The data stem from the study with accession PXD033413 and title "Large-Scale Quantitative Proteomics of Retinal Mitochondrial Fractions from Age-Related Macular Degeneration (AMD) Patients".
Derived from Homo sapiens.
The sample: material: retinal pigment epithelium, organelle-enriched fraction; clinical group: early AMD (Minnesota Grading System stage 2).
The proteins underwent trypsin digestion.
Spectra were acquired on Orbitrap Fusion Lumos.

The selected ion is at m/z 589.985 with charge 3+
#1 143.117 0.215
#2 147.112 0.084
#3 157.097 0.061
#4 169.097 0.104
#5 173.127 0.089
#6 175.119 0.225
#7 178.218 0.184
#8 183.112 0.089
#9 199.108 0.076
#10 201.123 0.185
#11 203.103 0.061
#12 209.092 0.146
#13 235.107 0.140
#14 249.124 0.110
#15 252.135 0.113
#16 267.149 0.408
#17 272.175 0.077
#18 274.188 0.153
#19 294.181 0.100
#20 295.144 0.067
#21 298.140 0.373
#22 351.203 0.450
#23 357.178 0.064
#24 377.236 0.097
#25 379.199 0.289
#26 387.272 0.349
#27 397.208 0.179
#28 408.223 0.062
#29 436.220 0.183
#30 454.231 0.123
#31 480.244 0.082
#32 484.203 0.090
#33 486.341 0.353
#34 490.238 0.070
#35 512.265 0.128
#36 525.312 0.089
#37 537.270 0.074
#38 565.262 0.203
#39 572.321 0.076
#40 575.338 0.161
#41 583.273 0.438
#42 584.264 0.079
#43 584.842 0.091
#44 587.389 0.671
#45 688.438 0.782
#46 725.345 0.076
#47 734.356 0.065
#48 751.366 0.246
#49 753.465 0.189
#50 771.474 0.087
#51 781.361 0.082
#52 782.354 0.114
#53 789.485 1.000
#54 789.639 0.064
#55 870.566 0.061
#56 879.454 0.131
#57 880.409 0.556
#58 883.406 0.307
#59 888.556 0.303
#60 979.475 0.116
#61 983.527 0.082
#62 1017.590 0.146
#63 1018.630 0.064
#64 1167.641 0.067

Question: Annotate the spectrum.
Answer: 175.119 y1 +R | 274.188 y2 +V | 387.272 y3 +L | 486.341 y4 +V | 587.389 y5 +T | 688.438 y6 +T | 789.485 y7 +T | 888.556 y8 +V | 1017.590 y9 +E | 298.140 b3 +EPA | 397.208 b4 +V | 454.231 b5 +G | 583.273 b6 +E | 751.366 b8 +PA | 880.409 b9 +E | 979.475 b10 +V | 771.474 y7-H2O | 209.092 b2-H2O | 379.199 b4-H2O | 436.220 b5-H2O | 565.262 b6-H2O | 199.108 a2 | 157.097 int. VG | 169.097 int. PA | 173.127 int. VT-CO | 183.112 int. VT-H2O | 201.123 int. VT | 203.103 int. TT | 357.178 int. AVGE

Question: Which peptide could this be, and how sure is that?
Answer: {"EPAVGEPAEVTTTVLVR": "99%"}

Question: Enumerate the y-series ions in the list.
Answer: y1, y2, y3, y4, y5, y6, y7, y8 and y9.